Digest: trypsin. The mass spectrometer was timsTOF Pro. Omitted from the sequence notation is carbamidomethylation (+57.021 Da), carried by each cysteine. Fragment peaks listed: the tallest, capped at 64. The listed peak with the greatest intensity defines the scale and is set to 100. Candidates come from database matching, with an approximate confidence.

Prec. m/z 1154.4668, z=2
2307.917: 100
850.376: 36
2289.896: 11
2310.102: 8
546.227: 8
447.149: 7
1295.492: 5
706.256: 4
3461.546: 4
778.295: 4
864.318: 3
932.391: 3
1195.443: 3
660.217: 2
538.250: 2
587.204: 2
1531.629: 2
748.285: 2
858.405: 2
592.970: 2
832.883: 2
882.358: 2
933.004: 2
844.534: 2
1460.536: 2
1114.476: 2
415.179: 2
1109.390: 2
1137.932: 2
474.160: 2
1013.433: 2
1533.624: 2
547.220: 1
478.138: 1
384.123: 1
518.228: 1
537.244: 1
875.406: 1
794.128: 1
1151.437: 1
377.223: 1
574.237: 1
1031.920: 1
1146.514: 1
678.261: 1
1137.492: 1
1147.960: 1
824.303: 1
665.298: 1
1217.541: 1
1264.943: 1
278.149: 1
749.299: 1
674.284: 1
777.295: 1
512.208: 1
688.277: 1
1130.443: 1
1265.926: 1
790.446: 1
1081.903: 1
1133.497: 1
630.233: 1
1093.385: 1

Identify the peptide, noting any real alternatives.
* MDEAVCASDNTTYPSECVMK (0.99)

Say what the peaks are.
278.15 → y2+
377.22 → y3+
415.18 → int DEAV
447.15 → b4+
474.16 → int PSEC
518.23 → a5+
537.24 → y4+
546.23 → b5+
665.30 → y11++
706.26 → b6+
777.30 → b7+
850.38 → y7+
864.32 → b8+
1013.43 → y8+
1093.39 → b10+
1114.48 → y9+
1295.49 → b12+
1531.63 → y13+
2307.92 → parent+

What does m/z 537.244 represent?
It is y4+ at m/z 537.244: the last 4 residues (CVMK), charge 1+.

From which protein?
Follistatin (fst, A0A8C7SPK9, Oncorhynchus mykiss), residues 282 to 301 (shared; other genes: 3).